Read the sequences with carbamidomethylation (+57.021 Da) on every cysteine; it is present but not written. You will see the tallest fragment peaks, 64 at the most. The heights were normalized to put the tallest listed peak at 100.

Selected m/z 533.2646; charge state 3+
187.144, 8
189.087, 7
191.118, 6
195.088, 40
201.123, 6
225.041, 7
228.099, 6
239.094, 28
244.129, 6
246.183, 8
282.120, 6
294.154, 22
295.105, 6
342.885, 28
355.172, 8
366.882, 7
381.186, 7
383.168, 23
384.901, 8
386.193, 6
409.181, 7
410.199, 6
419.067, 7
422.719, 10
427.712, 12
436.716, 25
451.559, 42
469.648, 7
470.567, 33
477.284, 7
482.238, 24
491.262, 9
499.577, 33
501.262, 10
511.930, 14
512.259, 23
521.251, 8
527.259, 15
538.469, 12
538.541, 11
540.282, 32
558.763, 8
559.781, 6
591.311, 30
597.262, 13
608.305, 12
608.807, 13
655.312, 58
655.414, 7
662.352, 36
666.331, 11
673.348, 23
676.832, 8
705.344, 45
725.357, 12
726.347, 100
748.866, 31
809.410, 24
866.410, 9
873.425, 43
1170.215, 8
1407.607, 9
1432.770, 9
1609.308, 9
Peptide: TSGHVDKFADFM[Oxidation]VK [99%]
Calculated mass: 1596.7606 Da; Error: +7.1 ppm; Intensity explained: 75%; Bonds covered: 11 of 13; Residues whose order the peaks leave open: F11-M12, V13-K14
Annotation: 726.35 is y6, 655.31 is y5, 705.34 is y12++, 873.43 is y7, 451.56 is y11+++, 195.09 is int GH, 662.35 is y6-CH4SO, 499.58 is y13+++, 470.57 is y12+++, 540.28 is y4, 748.87 is y13++, 591.31 is y5-CH4SO, 436.72 is b8++, 482.24 is b5, 673.35 is y12-CH4SO++, 383.17 is b4, 512.26 is prec-CH4SO+++ M+1, 294.15 is int GHV, 527.26 is prec-H2O+++, 511.93 is prec-CH4SO+++, 608.81 is y10++ M+1, 597.26 is b6, 608.31 is y10++, 427.71 is b8-H2O++, 725.36 is b7, 501.26 is y8++, 355.17 is y6-NH3++, 558.76 is y9++, 246.18 is y2, 676.83 is y11++, 381.19 is int SGHV, 409.18 is int GHVD, 189.09 is b2, 282.12 is int SGH, 228.10 is b3-H2O, 244.13 is int DK

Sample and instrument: Taxon: Homo sapiens. Conditions of this sample: material: exosomes (extracellular vesicles) from AML blasts; clinical group: acute myeloid leukemia; method: LC-MS/MS, Q Exactive. For digestion, trypsin was used. Fragmented by HCD.